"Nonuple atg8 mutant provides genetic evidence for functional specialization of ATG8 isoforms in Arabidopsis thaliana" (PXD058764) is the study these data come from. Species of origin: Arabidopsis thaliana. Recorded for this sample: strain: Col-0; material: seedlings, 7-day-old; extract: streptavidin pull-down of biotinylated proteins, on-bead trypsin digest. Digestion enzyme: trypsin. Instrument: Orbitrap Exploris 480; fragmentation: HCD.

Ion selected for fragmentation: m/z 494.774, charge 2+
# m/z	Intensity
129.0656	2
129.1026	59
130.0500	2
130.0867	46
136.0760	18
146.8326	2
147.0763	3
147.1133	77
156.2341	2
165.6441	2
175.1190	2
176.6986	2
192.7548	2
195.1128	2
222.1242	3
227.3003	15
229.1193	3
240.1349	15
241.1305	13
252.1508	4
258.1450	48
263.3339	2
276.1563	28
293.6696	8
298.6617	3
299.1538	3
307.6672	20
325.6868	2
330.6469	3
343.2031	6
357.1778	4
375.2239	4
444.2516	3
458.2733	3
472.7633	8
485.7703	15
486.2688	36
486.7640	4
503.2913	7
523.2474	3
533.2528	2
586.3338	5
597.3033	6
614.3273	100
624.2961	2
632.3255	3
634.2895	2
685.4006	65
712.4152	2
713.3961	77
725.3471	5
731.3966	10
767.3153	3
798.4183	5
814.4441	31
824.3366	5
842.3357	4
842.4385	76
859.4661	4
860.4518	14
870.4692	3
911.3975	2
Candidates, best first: {"TRVEQVEK": "very high"}
Modifications: none; Matched intensity: 81%; Bonds covered: 7 of 7; Measured neutral mass: 987.533 Da
Explained peaks:
- y1-H2O, 129.10
- y1-NH3, 130.09
- y1, 147.11
- int. VE, 229.12
- b2-NH3, 241.13
- y2-H2O, 258.15
- y2, 276.16
- b5-H2O 2+, 298.66
- b5-NH3 2+, 299.15
- b5 2+, 307.67
- int. VEQ, 357.18
- y3, 375.22
- y7 2+, 444.25
- a4, 458.27
- precursor-H2O 2+, 485.77
- b4, 486.27
- a5, 586.33
- b5-NH3, 597.30
- b5, 614.33
- y5, 632.33
- a6, 685.40
- b6, 713.40
- y6, 731.40
- a7, 814.44
- b7, 842.44
- y7-NH3, 870.47